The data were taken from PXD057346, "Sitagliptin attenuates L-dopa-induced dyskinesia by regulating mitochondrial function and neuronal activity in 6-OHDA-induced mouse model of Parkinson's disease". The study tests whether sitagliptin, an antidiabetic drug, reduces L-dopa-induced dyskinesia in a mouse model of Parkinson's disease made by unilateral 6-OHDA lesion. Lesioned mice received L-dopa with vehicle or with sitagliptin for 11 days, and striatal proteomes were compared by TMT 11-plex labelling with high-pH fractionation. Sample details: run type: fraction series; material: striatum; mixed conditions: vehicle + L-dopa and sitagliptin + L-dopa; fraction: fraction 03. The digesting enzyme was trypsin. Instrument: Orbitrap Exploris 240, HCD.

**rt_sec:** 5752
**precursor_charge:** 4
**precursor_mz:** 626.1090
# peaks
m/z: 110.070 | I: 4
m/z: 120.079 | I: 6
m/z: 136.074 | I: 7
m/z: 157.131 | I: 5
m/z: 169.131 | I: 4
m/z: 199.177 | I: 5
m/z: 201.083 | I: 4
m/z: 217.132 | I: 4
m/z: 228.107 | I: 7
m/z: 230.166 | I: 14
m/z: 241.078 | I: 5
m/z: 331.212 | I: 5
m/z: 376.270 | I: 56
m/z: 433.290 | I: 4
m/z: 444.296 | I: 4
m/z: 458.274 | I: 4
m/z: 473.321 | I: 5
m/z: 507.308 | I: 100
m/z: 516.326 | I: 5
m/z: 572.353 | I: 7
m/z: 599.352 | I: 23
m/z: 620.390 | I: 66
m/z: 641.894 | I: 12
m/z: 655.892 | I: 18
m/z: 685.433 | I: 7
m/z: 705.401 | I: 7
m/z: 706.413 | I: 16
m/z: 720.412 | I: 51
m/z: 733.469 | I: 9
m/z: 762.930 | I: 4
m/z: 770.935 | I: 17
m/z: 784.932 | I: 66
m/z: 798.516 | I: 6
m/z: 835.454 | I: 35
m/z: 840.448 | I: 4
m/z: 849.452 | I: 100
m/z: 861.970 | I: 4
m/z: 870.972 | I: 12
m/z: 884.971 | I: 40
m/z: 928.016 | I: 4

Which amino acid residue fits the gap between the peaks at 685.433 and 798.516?
The interval measures 113.083 and matches leucine or isoleucine (L/I), residue mass 113.084.

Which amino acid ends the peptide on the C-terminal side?
Lysine [K].

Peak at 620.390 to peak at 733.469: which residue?
Delta = 113.079; match: leucine or isoleucine (L/I) (residue mass 113.084).

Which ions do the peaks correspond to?
y1 376.270 | y2 507.308 | y3 620.390 | y4 733.469 | b1 331.212 | b2 444.296 | b3 572.353 | b4 685.433 | b5 798.516 | b8(2+) 599.352 | b9(2+) 655.892 | b10(2+) 720.412 | b11(2+) 784.932 | b12(2+) 849.452 | b13(2+) 884.971 | y6-H2O(2+) 458.274 | b12-H2O(2+) 840.448 | int. EA 201.083 | whole tag 230.166

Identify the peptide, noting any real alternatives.
(tmt)-TLQILRENLEEEAIIMK(tmt)
Match confidence: firm, 99%